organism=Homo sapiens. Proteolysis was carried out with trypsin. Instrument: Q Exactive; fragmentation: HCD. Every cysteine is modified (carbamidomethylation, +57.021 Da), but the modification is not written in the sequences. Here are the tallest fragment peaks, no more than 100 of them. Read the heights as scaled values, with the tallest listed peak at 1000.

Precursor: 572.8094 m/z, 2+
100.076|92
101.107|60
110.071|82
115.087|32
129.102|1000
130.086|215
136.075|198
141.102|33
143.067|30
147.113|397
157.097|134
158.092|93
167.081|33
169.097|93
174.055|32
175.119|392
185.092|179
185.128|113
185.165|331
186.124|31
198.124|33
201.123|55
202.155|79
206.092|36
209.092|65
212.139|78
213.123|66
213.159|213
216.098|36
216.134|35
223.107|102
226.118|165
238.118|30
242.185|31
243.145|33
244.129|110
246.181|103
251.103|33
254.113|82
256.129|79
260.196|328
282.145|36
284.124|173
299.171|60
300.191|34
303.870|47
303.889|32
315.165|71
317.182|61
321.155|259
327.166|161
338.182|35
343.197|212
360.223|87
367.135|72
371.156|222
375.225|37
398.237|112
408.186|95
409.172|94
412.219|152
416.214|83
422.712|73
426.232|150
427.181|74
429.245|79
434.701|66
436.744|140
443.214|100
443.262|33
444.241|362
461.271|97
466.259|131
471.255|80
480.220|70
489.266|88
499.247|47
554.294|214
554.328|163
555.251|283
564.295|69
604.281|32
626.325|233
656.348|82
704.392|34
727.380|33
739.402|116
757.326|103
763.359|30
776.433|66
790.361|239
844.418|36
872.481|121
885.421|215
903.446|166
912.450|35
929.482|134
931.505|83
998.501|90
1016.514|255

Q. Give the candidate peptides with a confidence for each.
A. KSW[Trp->Kynurenin]LHNDLK 90%

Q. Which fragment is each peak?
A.
101.107	a1
110.071	H immonium
129.102	y1-H2O
130.086	y1-NH3
147.113	y1
198.124	b2-H2O
216.134	b2
242.185	y2-H2O
260.196	y2
367.135	int. HND
375.225	y3
434.701	b7-NH3 2+
443.214	b7 2+
471.255	y4-H2O
480.220	int. LHND
489.266	y4
564.295	precursor-NH3 2+
626.325	y5
656.348	b5
739.402	y6
885.421	b7
912.450	y7-NH3
929.482	y7
998.501	b8
1016.514	y8

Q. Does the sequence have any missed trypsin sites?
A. Cleavage did not occur after K1; the total is 1.

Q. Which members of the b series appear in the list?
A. b2, b5, b7 and b8.

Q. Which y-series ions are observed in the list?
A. y1, y2, y3, y4, y5, y6, y7 and y8.

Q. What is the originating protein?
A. NADH-ubiquinone oxidoreductase 75 kDa subunit, mitochondrial (NDUFS1, P28331), residues 420 to 428.